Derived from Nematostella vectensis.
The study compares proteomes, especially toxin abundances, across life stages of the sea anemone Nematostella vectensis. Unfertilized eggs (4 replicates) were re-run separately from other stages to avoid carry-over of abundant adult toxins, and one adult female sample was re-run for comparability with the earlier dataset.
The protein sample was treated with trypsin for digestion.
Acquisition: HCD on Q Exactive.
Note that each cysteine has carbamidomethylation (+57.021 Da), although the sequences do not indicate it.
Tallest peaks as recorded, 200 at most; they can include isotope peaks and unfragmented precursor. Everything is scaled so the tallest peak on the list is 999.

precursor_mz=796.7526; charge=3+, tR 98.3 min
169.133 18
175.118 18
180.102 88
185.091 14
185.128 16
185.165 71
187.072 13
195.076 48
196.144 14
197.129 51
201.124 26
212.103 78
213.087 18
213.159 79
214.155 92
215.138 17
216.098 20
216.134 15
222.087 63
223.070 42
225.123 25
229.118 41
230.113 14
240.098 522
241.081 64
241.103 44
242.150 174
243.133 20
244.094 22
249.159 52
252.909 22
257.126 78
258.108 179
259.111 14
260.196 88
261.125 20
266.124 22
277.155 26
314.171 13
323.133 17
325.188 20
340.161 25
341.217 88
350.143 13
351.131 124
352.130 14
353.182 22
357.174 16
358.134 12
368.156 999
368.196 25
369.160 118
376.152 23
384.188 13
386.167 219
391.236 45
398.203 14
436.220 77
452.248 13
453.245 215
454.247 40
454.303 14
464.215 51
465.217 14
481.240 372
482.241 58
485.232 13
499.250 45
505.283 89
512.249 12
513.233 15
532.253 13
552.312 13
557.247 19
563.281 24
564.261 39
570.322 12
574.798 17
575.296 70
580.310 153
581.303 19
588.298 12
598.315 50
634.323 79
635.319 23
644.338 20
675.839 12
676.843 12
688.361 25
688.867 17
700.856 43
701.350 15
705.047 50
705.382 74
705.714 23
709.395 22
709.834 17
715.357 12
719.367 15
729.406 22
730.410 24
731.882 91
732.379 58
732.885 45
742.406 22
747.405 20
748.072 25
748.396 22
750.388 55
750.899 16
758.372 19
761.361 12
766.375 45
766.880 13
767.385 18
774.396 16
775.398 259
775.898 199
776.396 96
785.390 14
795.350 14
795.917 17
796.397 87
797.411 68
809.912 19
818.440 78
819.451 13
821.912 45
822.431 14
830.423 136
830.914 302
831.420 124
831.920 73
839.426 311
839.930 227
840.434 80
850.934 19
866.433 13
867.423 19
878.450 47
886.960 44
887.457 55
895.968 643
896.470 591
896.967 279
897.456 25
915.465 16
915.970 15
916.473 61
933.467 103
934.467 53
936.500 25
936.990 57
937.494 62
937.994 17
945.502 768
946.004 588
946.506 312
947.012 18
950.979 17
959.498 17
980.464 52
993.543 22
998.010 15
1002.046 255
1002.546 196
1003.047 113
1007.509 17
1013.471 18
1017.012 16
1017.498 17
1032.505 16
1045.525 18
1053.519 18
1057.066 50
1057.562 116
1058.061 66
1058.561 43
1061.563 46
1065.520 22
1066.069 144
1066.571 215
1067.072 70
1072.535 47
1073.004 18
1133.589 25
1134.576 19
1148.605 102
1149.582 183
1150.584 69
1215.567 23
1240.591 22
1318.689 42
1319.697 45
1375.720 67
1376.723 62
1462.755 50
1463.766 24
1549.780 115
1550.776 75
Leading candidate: EQQIVIQSSGGLSKDAIENMIK
Probability: 99%
Mods: none | Error: -0.3 ppm | Intensity explained: 78% | Cleavages seen: 18 of 21 | From protein: Stress-70 protein, mitochondrial (NEMVEDRAFT_v1g86017, A7RLN7) | Protein positions: 501-522 | Protein's organism: Nematostella vectensis | Neutral mass: 2387.236 Da
Explained peaks: 260.20 = y2 | 391.24 = y3 | 505.28 = y4 | 634.32 = y5 | 747.41 = y6 | 818.44 = y7 | 933.47 = y8 | 1061.56 = y9 | 1148.61 = y10 | 574.80 = y10 2+ | 1318.69 = y12 | 1375.72 = y13 | 688.36 = y13 2+ | 1462.76 = y14 | 731.88 = y14 2+ | 1549.78 = y15 | 775.40 = y15 2+ | 839.43 = y16 2+ | 895.97 = y17 2+ | 945.50 = y18 2+ | 1002.05 = y19 2+ | 1066.07 = y20 2+ | 258.11 = b2 | 386.17 = b3 | 499.25 = b4 | 598.32 = b5 | 915.47 = y8-H2O | 830.42 = y16-H2O 2+ | 830.91 = y16-NH3 2+ | 886.96 = y17-H2O 2+ | 887.46 = y17-NH3 2+ | 936.50 = y18-H2O 2+ | 936.99 = y18-NH3 2+ | 993.54 = y19-NH3 2+ | 1057.07 = y20-H2O 2+ | 1057.56 = y20-NH3 2+ | 240.10 = b2-H2O | 241.08 = b2-NH3 | 368.16 = b3-H2O | 481.24 = b4-H2O | 580.31 = b5-H2O | 822.43 = b7-NH3 | 1053.52 = b10-NH3 | 230.11 = a2 | 570.32 = a5 | 185.13 = internal-AI | 185.17 = internal-IV-CO | 187.07 = internal-DA | 201.12 = internal-LS | 213.16 = internal-IV | 214.16 = internal-QI-CO | 215.14 = internal-IE-CO | 216.10 = internal-QS | 216.13 = internal-SK | 225.12 = internal-IE-H2O | 242.15 = internal-QI | 243.13 = internal-IE | 244.09 = internal-EN | 257.13 = internal-QQ | 314.17 = internal-AIE | 341.22 = internal-QIV | 357.17 = internal-IEN | 454.30 = internal-QIVI | 241.10 = b2-H2O isotope | 259.11 = b2 isotope | 369.16 = b3-H2O isotope | 482.24 = b4-H2O isotope | 688.87 = y13 2+ isotope | 732.38 = y14 2+ isotope | 732.89 = y14 2+ 2nd isotope | 775.90 = y15 2+ isotope | 776.40 = y15 2+ 2nd isotope | 831.42 = y16-NH3 2+ isotope | 831.92 = y16-NH3 2+ 2nd isotope | 839.93 = y16 2+ isotope | 840.43 = y16 2+ 2nd isotope | 896.47 = y17 2+ isotope | 896.97 = y17 2+ 2nd isotope | 934.47 = y8 isotope | 937.49 = y18-NH3 2+ isotope | 937.99 = y18-NH3 2+ 2nd isotope | 946.00 = y18 2+ isotope | 946.51 = y18 2+ 2nd isotope | 947.01 = y18 2+ 3rd isotope | 1002.55 = y19 2+ isotope | 1003.05 = y19 2+ 2nd isotope | 1058.06 = y20-NH3 2+ isotope | 1058.56 = y20-NH3 2+ 2nd isotope | 1066.57 = y20 2+ isotope | 1067.07 = y20 2+ 2nd isotope | 1319.70 = y12 isotope | 1376.72 = y13 isotope | 1463.77 = y14 isotope | 1550.78 = y15 isotope